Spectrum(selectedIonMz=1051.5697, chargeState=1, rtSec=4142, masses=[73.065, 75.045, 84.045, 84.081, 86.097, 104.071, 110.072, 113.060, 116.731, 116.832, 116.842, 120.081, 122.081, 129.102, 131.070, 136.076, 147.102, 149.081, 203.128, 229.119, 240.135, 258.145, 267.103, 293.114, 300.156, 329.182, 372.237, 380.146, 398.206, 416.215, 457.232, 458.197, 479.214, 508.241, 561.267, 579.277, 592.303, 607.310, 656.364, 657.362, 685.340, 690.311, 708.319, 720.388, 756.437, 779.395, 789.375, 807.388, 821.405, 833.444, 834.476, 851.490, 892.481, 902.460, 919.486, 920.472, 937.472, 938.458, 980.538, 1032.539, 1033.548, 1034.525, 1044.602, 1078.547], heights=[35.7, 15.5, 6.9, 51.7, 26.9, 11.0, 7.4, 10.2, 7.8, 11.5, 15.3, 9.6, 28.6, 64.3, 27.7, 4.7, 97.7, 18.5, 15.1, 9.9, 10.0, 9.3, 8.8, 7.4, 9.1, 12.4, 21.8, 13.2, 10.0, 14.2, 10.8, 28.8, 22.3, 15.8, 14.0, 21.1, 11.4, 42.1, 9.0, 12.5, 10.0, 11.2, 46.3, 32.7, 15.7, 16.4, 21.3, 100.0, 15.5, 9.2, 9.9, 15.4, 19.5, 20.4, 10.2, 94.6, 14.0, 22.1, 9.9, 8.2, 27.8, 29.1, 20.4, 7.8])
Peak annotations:
851.49 y7
980.54 y8 +E
329.18 b3 +AEK
416.22 b4 +S
579.28 b5 +Y
708.32 b6 +E
807.39 b7 +V
920.47 b8 +L
398.21 b4-18
561.27 b5-18
690.31 b6-18
789.38 b7-18
902.46 b8-18
779.40 a7
892.48 a8
1033.55 precursor-18
380.15 int. SYE
479.21 int. SYEV
508.24 int. EKSY
84.05 Imm-E-18
84.08 Imm-K-17
86.10 Imm-L/I
136.08 Imm-Y
Suggested sequence: AEKSYEVLL
Estimated confidence: high, 99%
Mods: none
Molecular formula: C48H78N10O16
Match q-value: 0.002
Protein match: E3 ubiquitin-protein ligase UBR3 (UBR3, Q6ZT12)
Position in protein: 1600-1608
Stretches of unproven order: none

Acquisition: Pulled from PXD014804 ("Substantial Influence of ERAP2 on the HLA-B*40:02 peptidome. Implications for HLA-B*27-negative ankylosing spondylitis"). The biological material was derived from Homo sapiens. Recorded for this sample: strain: HMy2.C1R transfected with HLA-B*40:02; material: B lymphoblastoid cells; extract: HLA class I-bound peptides (W6/32 immunoaffinity, acid elution). Protease treatment was omitted before the peptides were measured. Fragmentation was carried out by HCD, with Q Exactive as the instrument.